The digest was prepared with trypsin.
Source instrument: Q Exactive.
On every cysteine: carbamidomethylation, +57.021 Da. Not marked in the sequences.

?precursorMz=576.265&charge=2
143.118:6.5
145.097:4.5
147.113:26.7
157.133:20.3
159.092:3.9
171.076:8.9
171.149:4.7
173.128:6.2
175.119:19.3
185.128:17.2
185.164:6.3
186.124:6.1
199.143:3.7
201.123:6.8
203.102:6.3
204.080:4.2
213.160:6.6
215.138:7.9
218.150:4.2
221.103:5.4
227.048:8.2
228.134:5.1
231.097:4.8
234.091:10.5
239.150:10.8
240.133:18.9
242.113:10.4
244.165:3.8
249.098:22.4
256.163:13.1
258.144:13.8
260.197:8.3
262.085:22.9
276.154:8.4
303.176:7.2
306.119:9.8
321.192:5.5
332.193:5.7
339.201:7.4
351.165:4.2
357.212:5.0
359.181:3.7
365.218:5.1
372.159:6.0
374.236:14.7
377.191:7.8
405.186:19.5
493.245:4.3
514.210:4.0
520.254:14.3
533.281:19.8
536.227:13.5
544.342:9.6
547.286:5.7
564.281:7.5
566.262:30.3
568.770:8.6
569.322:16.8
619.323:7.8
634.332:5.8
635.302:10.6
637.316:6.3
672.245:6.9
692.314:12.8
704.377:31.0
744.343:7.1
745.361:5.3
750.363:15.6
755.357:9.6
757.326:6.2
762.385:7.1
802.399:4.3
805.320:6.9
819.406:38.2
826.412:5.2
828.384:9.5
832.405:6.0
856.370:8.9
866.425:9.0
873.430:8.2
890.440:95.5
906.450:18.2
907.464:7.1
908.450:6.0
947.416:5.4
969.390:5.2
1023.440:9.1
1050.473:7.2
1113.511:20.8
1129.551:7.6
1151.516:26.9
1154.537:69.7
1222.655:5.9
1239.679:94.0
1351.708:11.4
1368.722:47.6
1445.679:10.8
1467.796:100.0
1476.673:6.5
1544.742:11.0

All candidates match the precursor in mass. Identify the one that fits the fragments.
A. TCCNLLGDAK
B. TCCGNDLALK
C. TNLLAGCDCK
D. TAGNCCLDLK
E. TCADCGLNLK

Result: E, TCADCGLNLK. The number of matched b and y ions is 5 for A, 5 for B, 2 for C, 3 for D and 9 for E.

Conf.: almost certain
Peak annotations:
m/z 147.113: y1
m/z 260.197: y2
m/z 374.236: y3
m/z 544.342: y5
m/z 704.377: y6
m/z 819.406: y7
m/z 890.440: y8
m/z 1050.473: y9
m/z 262.085: b2
m/z 357.212: y3-NH3
m/z 234.091: a2
m/z 1151.516: precursor